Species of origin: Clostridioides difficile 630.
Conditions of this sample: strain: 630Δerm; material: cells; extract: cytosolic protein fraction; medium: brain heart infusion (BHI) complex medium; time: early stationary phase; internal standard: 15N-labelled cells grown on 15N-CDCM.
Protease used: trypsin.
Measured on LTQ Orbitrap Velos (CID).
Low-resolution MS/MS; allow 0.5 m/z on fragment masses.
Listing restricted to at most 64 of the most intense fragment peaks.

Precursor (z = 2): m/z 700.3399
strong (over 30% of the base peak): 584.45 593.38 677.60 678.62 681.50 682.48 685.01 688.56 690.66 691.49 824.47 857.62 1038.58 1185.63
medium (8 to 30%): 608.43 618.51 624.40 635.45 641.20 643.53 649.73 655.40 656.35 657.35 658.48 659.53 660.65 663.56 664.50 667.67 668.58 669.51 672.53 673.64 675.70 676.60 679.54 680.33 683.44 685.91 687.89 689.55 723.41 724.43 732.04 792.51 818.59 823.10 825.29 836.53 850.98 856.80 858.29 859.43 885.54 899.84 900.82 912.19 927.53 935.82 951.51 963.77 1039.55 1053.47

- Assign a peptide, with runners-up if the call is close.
  * TLM(ox)SDIDNFSIK: 99%

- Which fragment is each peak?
  - y10++, 593.38
- y9, 1038.58
- y10, 1185.63
- y6, 723.41
- y7, 836.53
- y8, 951.51
- y9 M+1, 1039.55
- y5, 608.43
- y6 M+1, 724.43
- b9, 1053.47

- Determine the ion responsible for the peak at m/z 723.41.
  The signal at m/z 723.41 corresponds to y6, namely the last 6 residues (DNFSIK), charge 1+.

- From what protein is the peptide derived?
  Cell wall binding protein cwp13 (cwp13, Q186V9), residues 308 to 319.